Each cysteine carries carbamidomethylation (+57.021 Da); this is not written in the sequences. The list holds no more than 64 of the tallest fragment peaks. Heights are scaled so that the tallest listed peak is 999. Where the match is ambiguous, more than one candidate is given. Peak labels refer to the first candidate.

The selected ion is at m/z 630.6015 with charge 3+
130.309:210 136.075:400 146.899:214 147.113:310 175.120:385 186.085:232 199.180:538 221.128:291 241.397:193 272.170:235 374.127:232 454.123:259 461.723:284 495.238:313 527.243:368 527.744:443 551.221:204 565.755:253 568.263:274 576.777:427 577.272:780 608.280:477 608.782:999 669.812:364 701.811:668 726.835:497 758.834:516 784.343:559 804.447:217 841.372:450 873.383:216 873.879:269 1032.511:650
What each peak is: 175.120 y1; 461.723 y7++; 527.243 y8++; 608.782 y9++; 701.811 y10++; 758.834 y11++; 873.383 y13++; 374.127 b4; 576.777 y9-CH4SO++; 669.812 y10-CH4SO++; 726.835 y11-CH4SO++; 841.372 y13-CH4SO++; 136.075 imm Y; 527.744 y8++ M+1; 873.879 y13++ M+1
Match: SGNDNWYMLSM(ox)DERR
Reliability: 90%
Not ruled out: SGNDNWYM(ox)LSMDERR [10%]
Same sequence; the site is what is uncertain.
Modifications: oxidation on M11 | Elemental formula: C77H116N24O28S2 | Monoisotopic mass: 1888.7832 Da | Precursor mass error: -0.3 ppm | Explained intensity: 51% | Bonds covered: 7 of 14 | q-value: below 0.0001 | From protein: Coproheme decarboxylase (chdC, A0ABN3ZEB8) | Species: Bacillus atrophaeus | Measured neutral mass: 1888.783 Da | Residues whose order the peaks leave open: S1-G2, N3-D4, L9-R14

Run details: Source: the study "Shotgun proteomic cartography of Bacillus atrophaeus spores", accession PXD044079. The sample comes from Bacillus atrophaeus ATCC 9372. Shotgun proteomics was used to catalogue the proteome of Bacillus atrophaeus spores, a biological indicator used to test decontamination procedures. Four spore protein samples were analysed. The sample: strain: ATCC 9372; material: spores; extract: SDS-PAGE single band, trypsin digest. Protein digestion was performed with trypsin. These spectra were measured on Q Exactive HF.